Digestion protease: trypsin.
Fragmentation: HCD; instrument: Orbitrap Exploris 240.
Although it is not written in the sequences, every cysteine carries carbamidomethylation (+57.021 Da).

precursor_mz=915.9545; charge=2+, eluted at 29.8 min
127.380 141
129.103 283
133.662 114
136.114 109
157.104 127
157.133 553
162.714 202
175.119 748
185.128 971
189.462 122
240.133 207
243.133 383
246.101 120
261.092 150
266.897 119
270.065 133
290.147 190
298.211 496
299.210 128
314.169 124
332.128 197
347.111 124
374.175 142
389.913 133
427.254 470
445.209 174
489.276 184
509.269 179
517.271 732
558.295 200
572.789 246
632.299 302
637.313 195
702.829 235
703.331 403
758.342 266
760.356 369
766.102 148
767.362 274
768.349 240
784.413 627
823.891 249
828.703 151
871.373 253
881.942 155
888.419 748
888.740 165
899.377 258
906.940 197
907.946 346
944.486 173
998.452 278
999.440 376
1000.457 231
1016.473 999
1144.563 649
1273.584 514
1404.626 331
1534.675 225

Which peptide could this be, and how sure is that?
ALIEMEKQQQDQVDR (very strong)

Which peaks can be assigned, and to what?
157.133 a2, 175.119 y1, 185.128 b2, 243.133 int. IE, 261.092 int. EM, 290.147 y2, 298.211 b3, 374.175 int. IEM, 427.254 b4, 517.271 y4, 558.295 b5, 572.789 y9^2+, 632.299 y5, 637.313 y10^2+, 702.829 y11^2+, 758.342 y12-18^2+, 760.356 y6, 823.891 y13^2+, 888.419 y7, 906.940 p-18^2+, 998.452 y8-18, 999.440 y8-17, 1016.473 y8, 1144.563 y9

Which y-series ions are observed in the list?
y1, y2, y4, y5, y6, y7, y8, y9, y10, y11 and y13.

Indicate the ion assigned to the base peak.
m/z 1016.473 is due to y8, that is, the last 8 residues (QQQDQVDR), charge 1+.

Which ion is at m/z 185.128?
mz=185.128; ion=b2; description=the first 2 residues (AL), charge 1+